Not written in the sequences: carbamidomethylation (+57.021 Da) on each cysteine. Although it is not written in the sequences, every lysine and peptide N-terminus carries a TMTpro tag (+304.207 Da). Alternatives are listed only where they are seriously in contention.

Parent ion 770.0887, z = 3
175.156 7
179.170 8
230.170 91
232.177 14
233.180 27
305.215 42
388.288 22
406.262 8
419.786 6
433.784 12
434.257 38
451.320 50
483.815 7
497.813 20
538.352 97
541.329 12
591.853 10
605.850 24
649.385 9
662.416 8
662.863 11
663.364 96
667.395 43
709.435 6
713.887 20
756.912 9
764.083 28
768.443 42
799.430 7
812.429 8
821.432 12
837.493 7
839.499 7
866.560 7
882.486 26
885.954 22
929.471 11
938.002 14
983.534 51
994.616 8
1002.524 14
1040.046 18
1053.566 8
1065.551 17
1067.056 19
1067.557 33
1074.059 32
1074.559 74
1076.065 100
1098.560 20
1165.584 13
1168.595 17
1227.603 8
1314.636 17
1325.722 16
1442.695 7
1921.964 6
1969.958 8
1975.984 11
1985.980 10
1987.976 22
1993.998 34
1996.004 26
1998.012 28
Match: EKQSEDTNTESK
P(correct): 99%
Alternatives: nothing close
PTMs: only the fixed ones | Molecular formula: C78[13C]21H165N19[15N]6O36 | Calculated mass: 2307.2376 Da | Backbone bonds with an ion: 11 of 11 | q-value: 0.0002 | Taxon: Homo sapiens
Explained peaks: 451.320 -> y(1), 538.352 -> y(2), 667.395 -> y(3), 768.443 -> y(4), 882.486 -> y(5), 983.534 -> y(6), 1098.560 -> y(7), 1227.603 -> y(8), 1314.636 -> y(9), 1442.695 -> y(10), 938.002 -> y(11)++, 434.257 -> b(1), 866.560 -> b(2), 433.784 -> b(2)++, 994.616 -> b(3), 497.813 -> b(3)++, 541.329 -> b(4)++, 605.850 -> b(5)++, 1325.722 -> b(6), 663.364 -> b(6)++, 713.887 -> b(7)++, 821.432 -> b(9)++, 885.954 -> b(10)++, 929.471 -> b(11)++, 649.385 -> y(3)-H2O, 812.429 -> b(9)-H2O++, 406.262 -> a(1), 764.083 -> precursor-H2O+++, 305.215 -> cleaved tag

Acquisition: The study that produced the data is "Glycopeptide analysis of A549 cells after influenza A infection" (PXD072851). The sample: organism: Homo sapiens; influenza A virus; strain: A549; material: cells; fraction: F14. Protease: trypsin. Fragmented using HCD.